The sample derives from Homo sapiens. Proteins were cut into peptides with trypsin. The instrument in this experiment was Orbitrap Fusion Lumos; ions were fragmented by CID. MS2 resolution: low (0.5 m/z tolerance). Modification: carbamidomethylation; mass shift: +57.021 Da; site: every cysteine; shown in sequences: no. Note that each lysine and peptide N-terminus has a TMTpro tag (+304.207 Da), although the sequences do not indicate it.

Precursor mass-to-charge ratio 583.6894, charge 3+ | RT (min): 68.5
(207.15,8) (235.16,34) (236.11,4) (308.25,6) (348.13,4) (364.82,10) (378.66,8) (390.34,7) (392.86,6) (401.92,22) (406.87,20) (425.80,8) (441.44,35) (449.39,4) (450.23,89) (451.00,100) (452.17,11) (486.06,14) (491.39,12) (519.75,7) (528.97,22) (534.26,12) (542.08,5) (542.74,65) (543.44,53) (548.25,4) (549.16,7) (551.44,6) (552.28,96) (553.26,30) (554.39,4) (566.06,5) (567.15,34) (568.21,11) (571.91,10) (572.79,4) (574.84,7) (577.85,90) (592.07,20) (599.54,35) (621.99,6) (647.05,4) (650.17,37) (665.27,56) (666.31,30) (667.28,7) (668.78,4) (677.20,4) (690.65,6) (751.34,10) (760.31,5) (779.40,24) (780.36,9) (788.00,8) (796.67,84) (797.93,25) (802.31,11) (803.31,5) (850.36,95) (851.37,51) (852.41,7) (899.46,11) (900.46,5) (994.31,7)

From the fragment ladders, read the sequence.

Precursor: m/z 583.6894; charge: 3+; neutral mass: 1748.046 Da.

y ladder from the C-terminus, baseline water + proton = 19.018:
y1 451.00: +431.98 = K(+304.21)
y2 552.28: +101.28 = T
y3 665.27: +112.99 = L/I
y4 802.31: +137.04 = H
y5 899.46: +97.15 = P
Between the last y ion and the whole peptide (MH+): 849.59 = a gap that could be K(+304.21) + L/I, after taking off the terminal +304.21

Take a proton (1.007) as the start and read the b series from the N-terminus:
b2 567.15: +566.14 = a gap that could be D + F, or D + M(+15.99), or M + M, or V + Y, after taking off the terminal +304.21
b4 779.40: +212.25 = a gap that could be D + P, or L/I + V
b5 850.36: +70.96 = A

Partial sequence: [566.14 Da][212.25 Da]APHLTK. L stands for leucine or isoleucine, which have the same mass.

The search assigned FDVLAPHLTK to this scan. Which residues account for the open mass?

[TMTpro]-FD weighs 566.303, for the gap of 566.14.
VL weighs 212.152, for the gap of 212.25.
Calculated mass 1748.048 Da; observed 1748.046 Da.

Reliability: 99%
Annotated peaks:
ion	m/z
y4 2+	401.92
b5 2+	425.80
y5 2+	450.23
y1	451.00
y6 2+	486.06
b7 2+ or y7 2+	542.74
b2-H2O	549.16
y2	552.28
y2 13C	553.26
b2	567.15
b2 13C	568.21
parent-H2O 3+	577.85
y8 2+	592.07
b8 2+	599.54
b9 2+	650.17
y3	665.27
a4	751.34
b4	779.40
b4 13C	780.36
y4	802.31
y4 13C	803.31
b5	850.36
b5 13C	851.37
y5	899.46
y5 13C	900.46